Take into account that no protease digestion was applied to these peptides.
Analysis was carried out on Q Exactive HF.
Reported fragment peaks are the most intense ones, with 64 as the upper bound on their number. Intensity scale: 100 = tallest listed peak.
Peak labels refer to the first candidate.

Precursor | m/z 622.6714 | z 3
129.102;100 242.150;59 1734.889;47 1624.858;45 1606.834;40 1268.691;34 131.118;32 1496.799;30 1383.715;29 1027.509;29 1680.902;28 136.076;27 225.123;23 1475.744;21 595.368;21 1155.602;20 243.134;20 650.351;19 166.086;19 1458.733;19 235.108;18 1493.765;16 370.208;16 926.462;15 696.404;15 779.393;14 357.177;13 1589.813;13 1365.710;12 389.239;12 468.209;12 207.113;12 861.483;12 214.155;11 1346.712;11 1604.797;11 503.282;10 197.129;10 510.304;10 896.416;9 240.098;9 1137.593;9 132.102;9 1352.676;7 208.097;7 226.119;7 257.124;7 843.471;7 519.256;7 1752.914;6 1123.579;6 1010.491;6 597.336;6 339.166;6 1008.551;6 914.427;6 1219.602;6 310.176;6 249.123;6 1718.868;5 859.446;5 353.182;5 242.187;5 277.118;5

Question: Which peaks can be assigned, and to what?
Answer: y1 (132.102), a2 (214.155), b2-17 (225.123), b2 (242.150), internal-LK (242.187), y2-18 (243.134), internal-TF (249.123), internal-QQ (257.124), internal-FE (277.118), b3-17 (353.182), internal-QLD (357.177), b3 (370.208), y3 (389.239), y4 (503.282), internal-EFNK (519.256), y5 (650.351), y6 (779.393), b14-17(2+) (859.446), y7 (926.462), y8-17 (1010.491), y8 (1027.509), y9-18 (1137.593), y9 (1155.602), y10 (1268.691), y11-18 (1365.710), y11 (1383.715), y12 (1496.799), y13-18 (1606.834), y13 (1624.858), y14 (1752.914)

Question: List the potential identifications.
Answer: IQQLDLKTFEFNKEL, 99%

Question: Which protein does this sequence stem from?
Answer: Toll-like receptor 10 (TLR10, Q9BXR5, Homo sapiens), residues 84 to 98.

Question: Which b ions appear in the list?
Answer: b2 and b3.

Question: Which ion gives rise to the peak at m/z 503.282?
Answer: You are looking at y4 at m/z 503.282, which corresponds to the last 4 residues (NKEL), charge 1+.

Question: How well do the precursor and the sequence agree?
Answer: The mass error is -0.6 ppm, as the calculated m/z is 622.6718.